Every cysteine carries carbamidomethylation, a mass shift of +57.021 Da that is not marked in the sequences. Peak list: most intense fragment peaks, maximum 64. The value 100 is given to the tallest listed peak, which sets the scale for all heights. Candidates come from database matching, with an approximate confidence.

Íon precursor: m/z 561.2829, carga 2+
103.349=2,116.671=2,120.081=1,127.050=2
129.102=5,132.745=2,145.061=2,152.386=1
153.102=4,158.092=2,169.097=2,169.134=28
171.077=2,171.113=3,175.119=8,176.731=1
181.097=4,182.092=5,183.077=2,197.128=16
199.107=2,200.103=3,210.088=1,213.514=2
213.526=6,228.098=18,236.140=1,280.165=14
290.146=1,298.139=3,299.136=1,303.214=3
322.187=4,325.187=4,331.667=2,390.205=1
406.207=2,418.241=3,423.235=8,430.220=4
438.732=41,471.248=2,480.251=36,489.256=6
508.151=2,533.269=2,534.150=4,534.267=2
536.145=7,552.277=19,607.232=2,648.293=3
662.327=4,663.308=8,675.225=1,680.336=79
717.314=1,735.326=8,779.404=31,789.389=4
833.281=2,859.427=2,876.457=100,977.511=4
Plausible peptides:
#1 GSTPVQETFR: 0.99
Modified residues: none | Formula: C48H76N14O17 | Mass error: -0.0 ppm | Bond coverage: 8 of 9 | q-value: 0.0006 | Cleavage: one end was not made by the enzyme | Residues the ladder does not order: G1-S2
Annotation:
175.119,y1
322.187,y2
423.235,y3
552.277,y4
680.336,y5
779.404,y6
390.205,y6 2+
876.457,y7
438.732,y7 2+
977.511,y8
489.256,y8 2+
145.061,b2
158.092,y1-NH3
406.207,y3-NH3
534.267,y4-H2O
662.327,y5-H2O
663.308,y5-NH3
331.667,y5-H2O 2+
859.427,y7-NH3
430.220,y7-NH3 2+
480.251,y8-H2O 2+
127.050,b2-H2O
228.098,b3-H2O
169.134,internal PV-CO
171.113,internal TP-CO
181.097,internal TP-H2O
197.128,internal PV
199.107,internal TP
325.187,internal PVQ
120.081,imm. F

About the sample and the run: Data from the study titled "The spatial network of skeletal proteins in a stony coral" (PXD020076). The biological source of the sample is Stylophora pistillata. Recorded for this sample: material: skeleton (cleaned skeletal powder); treatment: BS3 cross-linking; extract: EDTA-soluble skeletal organic matrix. Cleaved with trypsin. The data come from Q Exactive HF.